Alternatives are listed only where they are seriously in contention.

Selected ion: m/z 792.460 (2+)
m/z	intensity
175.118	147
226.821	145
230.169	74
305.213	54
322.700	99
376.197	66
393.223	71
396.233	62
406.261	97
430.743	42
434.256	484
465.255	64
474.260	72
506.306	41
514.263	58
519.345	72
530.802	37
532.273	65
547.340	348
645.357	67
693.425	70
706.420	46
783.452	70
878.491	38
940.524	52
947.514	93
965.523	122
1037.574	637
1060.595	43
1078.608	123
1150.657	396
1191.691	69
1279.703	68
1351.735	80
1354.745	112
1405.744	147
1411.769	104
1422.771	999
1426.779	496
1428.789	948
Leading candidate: [TMTpro]-ELPFSSLIFAR (0.99)
Formula: C69[13C]7H119N15[15N]2O19
Theoretical neutral mass: 1582.9044 Da
Intensity explained: 47%
Measured neutral mass: 1582.905 Da
Fragment ions:
y_9: 1037.574
b_1: 434.256
y_10: 1150.657
b_2: 547.340
y_1: 175.118
b_7: 1078.608
b_6: 965.523
a_1: 406.261
b_6-H2O: 947.514
a_2: 519.345
y_3: 393.223
precursor-H2O 2+: 783.452
b_8: 1191.691
int(PFSSLI): 645.357
y_3-NH3: 376.197
int(PFSSL): 532.273
whole tag: 305.213
y_8: 940.524
y_6: 706.420
b_7-H2O: 1060.595
y_4: 506.306
b_5: 878.491

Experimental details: The sample was digested using trypsin. Acquisition instrument: Orbitrap Fusion Lumos.